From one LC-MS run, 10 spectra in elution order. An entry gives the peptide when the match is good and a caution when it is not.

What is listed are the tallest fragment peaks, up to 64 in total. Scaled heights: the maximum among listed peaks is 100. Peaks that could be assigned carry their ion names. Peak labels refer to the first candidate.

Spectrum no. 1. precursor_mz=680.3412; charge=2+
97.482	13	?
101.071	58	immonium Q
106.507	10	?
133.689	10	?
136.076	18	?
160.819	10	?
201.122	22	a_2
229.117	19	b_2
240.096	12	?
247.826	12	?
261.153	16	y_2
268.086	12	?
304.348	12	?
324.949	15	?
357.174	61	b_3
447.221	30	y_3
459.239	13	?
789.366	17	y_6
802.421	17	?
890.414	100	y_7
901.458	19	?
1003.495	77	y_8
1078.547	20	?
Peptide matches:
#1 VEQLTQDVE(+57.02)NK, uncertain, 60%
#2 VEQLTQD(+57.02)VENK, outside chance, 15%
The site of the modification is ambiguous.
Precursor neutral mass: 1358.668 Da

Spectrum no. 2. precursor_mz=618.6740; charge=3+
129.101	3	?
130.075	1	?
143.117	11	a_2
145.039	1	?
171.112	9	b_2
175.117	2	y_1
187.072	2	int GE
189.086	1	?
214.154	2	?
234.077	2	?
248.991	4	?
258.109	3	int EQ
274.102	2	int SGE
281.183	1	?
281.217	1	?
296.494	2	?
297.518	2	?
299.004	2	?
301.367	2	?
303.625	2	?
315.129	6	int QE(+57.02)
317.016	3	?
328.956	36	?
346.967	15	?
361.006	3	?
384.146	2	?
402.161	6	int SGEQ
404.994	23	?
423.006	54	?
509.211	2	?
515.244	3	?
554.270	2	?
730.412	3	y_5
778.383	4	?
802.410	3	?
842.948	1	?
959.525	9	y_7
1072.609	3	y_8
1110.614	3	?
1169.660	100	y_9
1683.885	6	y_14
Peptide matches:
#1 VASGEQLPLTQE(+57.02)QIKR, outside chance, 35%
Precursor neutral mass: 1853.000 Da

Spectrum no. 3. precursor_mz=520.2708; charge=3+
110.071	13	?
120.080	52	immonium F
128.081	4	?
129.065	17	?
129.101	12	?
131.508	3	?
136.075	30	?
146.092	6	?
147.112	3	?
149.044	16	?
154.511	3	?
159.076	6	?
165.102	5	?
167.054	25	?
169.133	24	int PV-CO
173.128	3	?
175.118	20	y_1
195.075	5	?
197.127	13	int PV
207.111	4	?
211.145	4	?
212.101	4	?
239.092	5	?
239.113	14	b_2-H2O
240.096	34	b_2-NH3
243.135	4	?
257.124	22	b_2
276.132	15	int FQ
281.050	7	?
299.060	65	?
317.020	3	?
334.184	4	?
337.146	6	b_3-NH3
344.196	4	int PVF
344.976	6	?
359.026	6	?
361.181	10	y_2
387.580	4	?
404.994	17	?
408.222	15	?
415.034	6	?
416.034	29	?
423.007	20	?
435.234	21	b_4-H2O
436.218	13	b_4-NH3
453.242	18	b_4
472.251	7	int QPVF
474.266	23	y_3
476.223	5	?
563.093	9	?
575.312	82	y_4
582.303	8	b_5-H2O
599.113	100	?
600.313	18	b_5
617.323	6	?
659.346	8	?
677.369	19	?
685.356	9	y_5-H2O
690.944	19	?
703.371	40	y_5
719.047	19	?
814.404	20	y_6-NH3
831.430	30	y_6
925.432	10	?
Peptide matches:
#1 QQPVFQQQTLE(+57.02)R, probable, 90%
Formula: C67H107N21O22; Bonds covered: 9 of 11; Protein match: PiggyBac transposable element-derived protein domain-containing protein (GSPATT00012475001, A0D1N4); Precursor neutral mass: 1557.791 Da

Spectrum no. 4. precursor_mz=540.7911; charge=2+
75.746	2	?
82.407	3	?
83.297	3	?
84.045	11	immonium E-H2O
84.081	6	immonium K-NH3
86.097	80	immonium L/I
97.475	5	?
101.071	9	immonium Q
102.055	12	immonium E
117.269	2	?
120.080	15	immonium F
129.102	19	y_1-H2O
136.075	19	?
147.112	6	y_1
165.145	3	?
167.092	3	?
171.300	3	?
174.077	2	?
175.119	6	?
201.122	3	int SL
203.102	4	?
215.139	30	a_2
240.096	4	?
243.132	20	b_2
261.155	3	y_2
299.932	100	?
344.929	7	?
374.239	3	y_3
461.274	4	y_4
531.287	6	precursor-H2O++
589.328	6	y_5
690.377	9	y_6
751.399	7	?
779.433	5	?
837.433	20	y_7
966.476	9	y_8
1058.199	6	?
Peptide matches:
#1 IEFTQSLNK as its M+1 isotope, secure, 99%
Formula: C48H78N12O16; Bonds covered: 8 of 8; Precursor neutral mass: 1079.568 Da (M+1 peak)

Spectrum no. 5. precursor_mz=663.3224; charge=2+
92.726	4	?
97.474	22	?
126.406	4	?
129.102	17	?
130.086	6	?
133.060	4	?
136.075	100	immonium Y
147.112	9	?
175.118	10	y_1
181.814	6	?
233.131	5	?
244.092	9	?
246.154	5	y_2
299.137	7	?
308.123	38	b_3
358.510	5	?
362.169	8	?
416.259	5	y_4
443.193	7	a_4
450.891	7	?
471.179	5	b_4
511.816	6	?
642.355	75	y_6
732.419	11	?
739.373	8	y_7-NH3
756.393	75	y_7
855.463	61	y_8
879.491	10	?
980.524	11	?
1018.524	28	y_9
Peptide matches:
#1 SGYYVNPEAVAR, probable, 90%
Formula: C59H88N16O19; Bonds covered: 7 of 11; Precursor neutral mass: 1324.630 Da

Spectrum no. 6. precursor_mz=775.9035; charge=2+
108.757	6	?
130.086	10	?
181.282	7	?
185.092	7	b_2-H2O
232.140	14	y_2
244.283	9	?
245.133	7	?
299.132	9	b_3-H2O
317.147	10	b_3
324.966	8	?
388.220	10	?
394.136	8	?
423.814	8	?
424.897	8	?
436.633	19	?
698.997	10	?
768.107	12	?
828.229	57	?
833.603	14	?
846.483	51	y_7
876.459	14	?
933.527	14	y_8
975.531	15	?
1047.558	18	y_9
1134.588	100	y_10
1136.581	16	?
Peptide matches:
#1 TTNVSNSPIQYIGR as its M+1 isotope, probable, 90%
Formula: C66H108N20O23; Bonds covered: 6 of 13; Protein match: 2-oxoglutarate dehydrogenase, mitochondrial (GSPATT00020020001, A0DTH2); Precursor neutral mass: 1549.792 Da (M+1 peak)

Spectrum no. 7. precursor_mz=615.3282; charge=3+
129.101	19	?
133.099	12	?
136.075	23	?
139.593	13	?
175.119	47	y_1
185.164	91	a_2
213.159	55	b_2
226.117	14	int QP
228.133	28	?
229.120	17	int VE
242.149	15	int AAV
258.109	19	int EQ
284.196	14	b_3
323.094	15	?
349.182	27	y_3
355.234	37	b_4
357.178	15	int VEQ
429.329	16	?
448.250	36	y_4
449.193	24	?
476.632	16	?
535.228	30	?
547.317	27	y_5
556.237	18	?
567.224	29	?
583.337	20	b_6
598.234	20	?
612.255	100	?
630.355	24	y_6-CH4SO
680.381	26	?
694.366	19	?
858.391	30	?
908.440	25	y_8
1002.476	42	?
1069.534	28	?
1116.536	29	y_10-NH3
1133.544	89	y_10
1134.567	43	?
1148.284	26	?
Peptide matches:
#1 VIAAVEQPQDVM(+15.99)VVSSR, probable, 90%
Formula: C78H134N22O27S; Bonds covered: 10 of 16; Protein match: Small ribosomal subunit protein uS2 (GSPATT00020499001, A0DUX0); Precursor neutral mass: 1842.963 Da

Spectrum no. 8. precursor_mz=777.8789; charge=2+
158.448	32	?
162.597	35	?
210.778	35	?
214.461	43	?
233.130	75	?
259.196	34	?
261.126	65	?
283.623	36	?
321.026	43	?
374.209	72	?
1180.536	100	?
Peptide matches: none found
Precursor neutral mass: 1553.743 Da

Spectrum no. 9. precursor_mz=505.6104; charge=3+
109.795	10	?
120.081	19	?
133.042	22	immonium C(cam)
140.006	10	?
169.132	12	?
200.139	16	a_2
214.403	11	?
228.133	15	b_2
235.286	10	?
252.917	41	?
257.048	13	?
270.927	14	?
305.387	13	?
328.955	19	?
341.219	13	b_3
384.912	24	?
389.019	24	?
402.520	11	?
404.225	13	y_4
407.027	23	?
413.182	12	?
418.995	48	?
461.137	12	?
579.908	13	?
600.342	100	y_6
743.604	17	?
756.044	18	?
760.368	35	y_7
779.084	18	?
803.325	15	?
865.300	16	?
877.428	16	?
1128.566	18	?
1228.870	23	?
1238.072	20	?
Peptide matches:
#1 NILVNSIC(+57.02)PVAASR as its M+1 isotope, probable, 90%
Formula: C64H112N20O20S; Bonds covered: 5 of 13; Precursor neutral mass: 1513.809 Da (M+1 peak)

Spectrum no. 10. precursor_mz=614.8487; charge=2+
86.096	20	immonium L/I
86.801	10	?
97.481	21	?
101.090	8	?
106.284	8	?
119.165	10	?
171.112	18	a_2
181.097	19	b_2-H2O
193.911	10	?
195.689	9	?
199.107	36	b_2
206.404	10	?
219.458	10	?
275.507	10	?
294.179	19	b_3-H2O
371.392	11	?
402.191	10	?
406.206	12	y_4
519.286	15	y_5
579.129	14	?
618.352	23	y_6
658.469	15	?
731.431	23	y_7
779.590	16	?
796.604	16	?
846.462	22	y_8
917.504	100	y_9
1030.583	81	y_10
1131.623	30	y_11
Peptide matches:
#1 PTLADLVISGSR, secure, 99%
Formula: C53H93N15O18; Bonds covered: 8 of 11; Precursor neutral mass: 1227.683 Da

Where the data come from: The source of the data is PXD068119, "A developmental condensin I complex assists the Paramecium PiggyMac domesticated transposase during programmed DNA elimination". The sample under study is from Paramecium tetraurelia. Cleavage enzyme: trypsin. Run on timsTOF Pro 2.